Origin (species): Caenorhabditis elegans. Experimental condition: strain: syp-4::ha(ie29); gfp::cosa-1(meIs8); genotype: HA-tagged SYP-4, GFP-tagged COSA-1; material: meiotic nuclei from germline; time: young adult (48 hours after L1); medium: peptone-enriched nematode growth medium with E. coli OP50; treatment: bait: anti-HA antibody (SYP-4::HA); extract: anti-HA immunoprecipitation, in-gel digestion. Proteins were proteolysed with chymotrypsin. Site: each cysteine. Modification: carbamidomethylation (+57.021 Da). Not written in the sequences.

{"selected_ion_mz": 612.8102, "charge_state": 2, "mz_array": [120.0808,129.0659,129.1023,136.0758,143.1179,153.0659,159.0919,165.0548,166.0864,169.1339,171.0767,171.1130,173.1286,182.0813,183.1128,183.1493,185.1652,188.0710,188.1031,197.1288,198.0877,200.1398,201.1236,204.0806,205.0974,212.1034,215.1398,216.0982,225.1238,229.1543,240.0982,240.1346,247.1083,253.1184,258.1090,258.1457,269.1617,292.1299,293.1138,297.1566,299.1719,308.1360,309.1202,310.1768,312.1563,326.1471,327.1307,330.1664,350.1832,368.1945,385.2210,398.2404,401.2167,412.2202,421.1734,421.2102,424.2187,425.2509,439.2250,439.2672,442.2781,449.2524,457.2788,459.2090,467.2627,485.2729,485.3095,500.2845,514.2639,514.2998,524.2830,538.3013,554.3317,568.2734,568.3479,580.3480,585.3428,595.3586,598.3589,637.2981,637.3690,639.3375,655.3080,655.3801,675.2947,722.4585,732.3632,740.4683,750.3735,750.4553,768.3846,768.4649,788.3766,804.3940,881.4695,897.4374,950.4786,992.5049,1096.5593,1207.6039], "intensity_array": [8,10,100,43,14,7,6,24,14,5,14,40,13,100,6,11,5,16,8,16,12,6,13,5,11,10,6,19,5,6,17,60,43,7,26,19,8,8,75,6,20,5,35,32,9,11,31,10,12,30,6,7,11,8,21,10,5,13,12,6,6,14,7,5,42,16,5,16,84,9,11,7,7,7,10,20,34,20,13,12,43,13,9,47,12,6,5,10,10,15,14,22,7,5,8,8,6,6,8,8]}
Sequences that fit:
1. QSQLESIEKY, probability 99%
Mass error: +2.0 ppm; Bonds covered: 8 of 9; Source protein: 26S proteasome non-ATPase regulatory subunit 7 (rpn-8, O61792); Protein positions: 235-244; Species: Caenorhabditis elegans; Residues the ladder does not order: S6-I7
Peak labels:
y1 182.0813
immonium Y 136.0758
y2 310.1768
b3-NH3 327.1307
b2 216.0982
y6 768.3846
y5 639.3375
y3 439.2250
b2-H2O 198.0877
b3-H2O 326.1471
y6-H2O 750.3735
y3-H2O 421.2102
LES internal 330.1664
b6-H2O 655.3080
LES-H2O internal 312.1563
b8-H2O 897.4374
y9 1096.5593
a2 188.1031
y7 881.4695
b5-H2O 568.2734
y8-NH3 992.5049
ESIE internal 459.2090